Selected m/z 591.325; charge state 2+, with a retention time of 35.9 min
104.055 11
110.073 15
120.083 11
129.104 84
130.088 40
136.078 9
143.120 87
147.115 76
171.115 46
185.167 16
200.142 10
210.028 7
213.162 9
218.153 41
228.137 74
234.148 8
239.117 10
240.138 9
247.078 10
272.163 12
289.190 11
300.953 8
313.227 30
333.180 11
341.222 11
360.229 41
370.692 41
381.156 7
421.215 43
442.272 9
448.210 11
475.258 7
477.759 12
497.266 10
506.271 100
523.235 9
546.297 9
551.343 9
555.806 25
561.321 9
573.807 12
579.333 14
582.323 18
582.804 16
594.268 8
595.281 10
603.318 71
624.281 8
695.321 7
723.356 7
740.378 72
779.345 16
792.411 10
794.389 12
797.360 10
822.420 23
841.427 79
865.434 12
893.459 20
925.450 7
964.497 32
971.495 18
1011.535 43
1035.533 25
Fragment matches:
Imm-H: 110.073
y1-H2O+: 129.104
y1-NH3+: 130.088
a2+: 143.120
y1+: 147.115
b2+: 171.115
a3+: 200.142
y2+: 218.153
b3+: 228.137
int(TH): 239.117
y3-NH3+: 272.163
y3+: 289.190
a4+: 313.227
b4+: 341.222
y4+: 360.229
y8++: 370.692
int(HGAD): 381.156
y9++: 421.215
b5+: 442.272
y5+: 475.258
y10++: 477.759
y11-H2O++: 497.266
y11++: 506.271
y6+: 546.297
y12++: 555.806
b6-H2O+: 561.321
b6+: 579.333
parent-H2O++: 582.323
y7+: 603.318
y8-NH3+: 723.356
y8+: 740.378
b9+: 822.420
y9+: 841.427
b10+: 893.459
b11+: 964.497
y11+: 1011.535
b12+: 1035.533
Call: AVGLTHGADAAAK (high, 99%)
Chemical formula: C50H84N16O17 | Monoisotopic mass: 1180.6200 Da | Share of listed intensity explained: 82% | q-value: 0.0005 | Neutral mass: 1180.635 Da | Residues whose order the peaks leave open: none

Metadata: Sample details: material: bacterial cells; medium: meat simulation medium; time: exponential growth phase. enzyme=trypsin. Mass spectrometer: Q Exactive HF-X. Fragmentation method: HCD.